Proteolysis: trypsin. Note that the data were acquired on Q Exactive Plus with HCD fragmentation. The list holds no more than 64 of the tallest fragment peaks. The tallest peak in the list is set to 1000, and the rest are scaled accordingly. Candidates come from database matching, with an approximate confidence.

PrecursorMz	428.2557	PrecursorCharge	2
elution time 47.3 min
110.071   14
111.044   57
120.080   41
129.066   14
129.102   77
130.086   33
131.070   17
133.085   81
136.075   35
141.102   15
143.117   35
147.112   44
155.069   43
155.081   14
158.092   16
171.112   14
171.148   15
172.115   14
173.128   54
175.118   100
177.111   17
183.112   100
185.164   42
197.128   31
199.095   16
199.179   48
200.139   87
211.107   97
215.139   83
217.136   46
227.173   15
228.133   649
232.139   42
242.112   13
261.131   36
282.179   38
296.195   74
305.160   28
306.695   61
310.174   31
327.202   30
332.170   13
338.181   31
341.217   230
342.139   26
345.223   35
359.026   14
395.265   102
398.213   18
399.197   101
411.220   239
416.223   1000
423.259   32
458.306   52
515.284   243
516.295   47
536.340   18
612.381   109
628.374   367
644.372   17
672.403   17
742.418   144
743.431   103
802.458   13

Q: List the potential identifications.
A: LNLVPGSR (almost certain)

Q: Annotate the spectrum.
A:
mz,ion
175.118,y1
416.223,y4
628.374,y6
742.418,y7
228.133,b2
341.217,b3
158.092,y1-17
398.213,y4-18
399.197,y4-17
211.107,b2-17
423.259,b4-17
200.139,a2
155.081,int PG
197.128,int VP
242.112,int PGS
327.202,int NLV